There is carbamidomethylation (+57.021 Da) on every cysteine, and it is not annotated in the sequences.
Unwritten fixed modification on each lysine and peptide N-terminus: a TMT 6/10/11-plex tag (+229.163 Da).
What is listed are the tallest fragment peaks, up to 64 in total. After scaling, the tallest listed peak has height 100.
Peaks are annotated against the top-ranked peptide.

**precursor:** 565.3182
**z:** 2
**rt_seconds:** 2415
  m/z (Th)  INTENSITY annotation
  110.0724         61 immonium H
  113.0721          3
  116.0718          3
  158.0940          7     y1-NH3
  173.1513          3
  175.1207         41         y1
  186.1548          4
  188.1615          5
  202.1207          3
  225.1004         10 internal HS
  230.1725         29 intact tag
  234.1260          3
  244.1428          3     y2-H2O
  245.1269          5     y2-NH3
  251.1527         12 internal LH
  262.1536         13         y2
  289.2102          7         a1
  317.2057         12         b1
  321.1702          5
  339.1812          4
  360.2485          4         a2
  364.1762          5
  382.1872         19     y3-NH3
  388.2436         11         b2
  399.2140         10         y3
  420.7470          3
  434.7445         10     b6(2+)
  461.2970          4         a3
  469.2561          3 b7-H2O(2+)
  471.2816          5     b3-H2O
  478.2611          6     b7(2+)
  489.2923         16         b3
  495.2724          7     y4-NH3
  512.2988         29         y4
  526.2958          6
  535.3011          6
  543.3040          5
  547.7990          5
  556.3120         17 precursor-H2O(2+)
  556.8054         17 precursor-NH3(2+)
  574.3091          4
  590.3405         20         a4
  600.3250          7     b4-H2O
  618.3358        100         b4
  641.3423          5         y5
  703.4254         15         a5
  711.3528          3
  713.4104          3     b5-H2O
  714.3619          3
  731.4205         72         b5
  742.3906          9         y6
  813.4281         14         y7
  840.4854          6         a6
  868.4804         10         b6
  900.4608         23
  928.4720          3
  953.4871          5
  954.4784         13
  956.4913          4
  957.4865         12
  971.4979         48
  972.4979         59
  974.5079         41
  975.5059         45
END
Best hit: SATELHSR (firm)
PTMs: only the fixed ones; Calculated mass: 1128.6090 Da; Precursor mass error: +11.3 ppm; Backbone bonds with an ion: 7 of 7; From protein: Glutamine synthetase catalytic region (Dhaf_1327, B8G265); Protein positions: 552-559; Protein's organism: Desulfitobacterium hafniense; Peptide ends: one end was not made by the enzyme

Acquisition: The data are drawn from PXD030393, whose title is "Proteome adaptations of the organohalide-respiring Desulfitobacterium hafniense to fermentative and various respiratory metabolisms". Sample organism: Desulfitobacterium hafniense DCB-2. The protease here was trypsin. Instrument = Orbitrap Fusion Lumos; fragmentation = HCD.